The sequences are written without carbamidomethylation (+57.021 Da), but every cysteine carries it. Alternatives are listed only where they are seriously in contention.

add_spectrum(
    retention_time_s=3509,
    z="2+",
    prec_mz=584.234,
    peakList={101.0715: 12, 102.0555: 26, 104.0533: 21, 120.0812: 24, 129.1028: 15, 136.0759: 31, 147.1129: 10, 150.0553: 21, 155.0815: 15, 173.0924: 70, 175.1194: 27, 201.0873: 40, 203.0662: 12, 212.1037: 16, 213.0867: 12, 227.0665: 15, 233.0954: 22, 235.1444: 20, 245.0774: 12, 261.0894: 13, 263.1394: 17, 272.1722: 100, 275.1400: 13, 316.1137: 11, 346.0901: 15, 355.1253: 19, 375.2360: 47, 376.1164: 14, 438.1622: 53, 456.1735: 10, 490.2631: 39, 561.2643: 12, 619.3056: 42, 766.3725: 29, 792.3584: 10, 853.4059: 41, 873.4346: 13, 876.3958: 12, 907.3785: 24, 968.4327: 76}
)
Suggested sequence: MEDFEEDPR
ID confidence: good, 95%
Chemical formula: C48H70N12O20S; Theoretical neutral mass: 1166.4550 Da; Backbone bonds with an ion: 4 of 8; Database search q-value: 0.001; Protein: WD repeat-containing protein 13 (wdr13, Q502L6); Residues: 90-98; Taxon: Danio rerio; Observed mass: 1166.453 Da; Order not fixed by the main ion series: M1-E2, F4-D7
Assigned peaks:
m/z 272.1722: y_2
m/z 175.1194: y_1
m/z 102.0555: Imm-E
m/z 120.0812: Imm-F
m/z 907.3785: y_7
m/z 233.0954: a_2
m/z 104.0533: Imm-M
m/z 376.1164: b_3
m/z 261.0894: b_2
m/z 792.3584: y_6

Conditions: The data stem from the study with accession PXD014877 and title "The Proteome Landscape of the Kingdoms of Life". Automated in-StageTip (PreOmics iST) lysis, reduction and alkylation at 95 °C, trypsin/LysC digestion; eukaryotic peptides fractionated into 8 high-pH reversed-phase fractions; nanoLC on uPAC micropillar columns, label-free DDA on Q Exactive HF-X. Sample details: organism: Gallus gallus; fraction: high-pH fraction 7. Enzyme: trypsin. Fragmented by HCD.